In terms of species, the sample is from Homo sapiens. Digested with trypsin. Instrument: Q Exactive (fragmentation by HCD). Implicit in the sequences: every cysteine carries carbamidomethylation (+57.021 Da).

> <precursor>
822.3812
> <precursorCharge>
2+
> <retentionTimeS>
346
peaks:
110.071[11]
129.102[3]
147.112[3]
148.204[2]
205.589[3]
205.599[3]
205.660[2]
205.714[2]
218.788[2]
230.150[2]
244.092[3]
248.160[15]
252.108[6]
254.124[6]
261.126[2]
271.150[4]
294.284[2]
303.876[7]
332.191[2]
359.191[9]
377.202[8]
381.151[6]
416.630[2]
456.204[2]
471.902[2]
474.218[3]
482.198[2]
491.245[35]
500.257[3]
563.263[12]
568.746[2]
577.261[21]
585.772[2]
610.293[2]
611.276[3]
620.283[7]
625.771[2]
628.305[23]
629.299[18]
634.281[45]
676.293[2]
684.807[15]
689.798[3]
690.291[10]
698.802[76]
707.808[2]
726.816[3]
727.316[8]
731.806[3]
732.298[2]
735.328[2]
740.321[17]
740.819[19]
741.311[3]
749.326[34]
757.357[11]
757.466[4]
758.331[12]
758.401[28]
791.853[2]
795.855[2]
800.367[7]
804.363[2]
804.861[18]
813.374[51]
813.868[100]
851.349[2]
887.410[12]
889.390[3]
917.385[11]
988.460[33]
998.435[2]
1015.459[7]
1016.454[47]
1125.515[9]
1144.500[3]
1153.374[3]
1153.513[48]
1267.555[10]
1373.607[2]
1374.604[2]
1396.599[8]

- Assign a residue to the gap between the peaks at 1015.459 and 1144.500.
  They sit 129.041 apart, and that matches glutamate (E) (residue mass 129.043).

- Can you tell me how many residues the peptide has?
  A total of 13 residues.

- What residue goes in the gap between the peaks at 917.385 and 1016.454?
  Measured gap 99.069 versus residue mass 99.068: a match to valine (V).

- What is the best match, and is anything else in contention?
  NRTQEQCVHNETK (0.99)

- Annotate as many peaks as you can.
  110.071,imm(H)
129.102,y1-H2O
147.112,y1
230.150,y2-H2O
244.092,internal NE
248.160,y2
252.108,internal HN
254.124,b2-NH3
271.150,b2
359.191,y3-H2O
377.202,y3
381.151,internal HNE
474.218,y4-NH3
482.198,internal HNET
491.245,y4
500.257,b4
568.746,b9-NH3++
577.261,b9++
610.293,y5-H2O
611.276,y5-NH3
625.771,b10-NH3++
628.305,y5
629.299,b5
634.281,b10++
689.798,b11-H2O++
690.291,b11-NH3++
698.802,b11++
740.819,b12-NH3++
749.326,b12++
757.357,b6
813.374,precursor-H2O++
813.868,precursor-NH3++
887.410,y7
889.390,a7
917.385,b7
988.460,a8
998.435,b8-H2O
1015.459,y8
1016.454,b8
1125.515,a9
1144.500,y9
1153.513,b9
1267.555,b10
1373.607,y11
1374.604,y11 M+1
1396.599,b11

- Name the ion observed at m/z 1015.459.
  m/z: 1015.459 | Ion: y8 | Description: the last 8 residues (QCVHNETK), charge 1+

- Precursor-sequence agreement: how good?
  The calculated m/z is 822.3814, so the error is -0.2 ppm.

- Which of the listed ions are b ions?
  b2, b4, b5, b6, b7, b8, b9, b10, b11 and b12.

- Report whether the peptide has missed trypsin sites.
  1: after R2.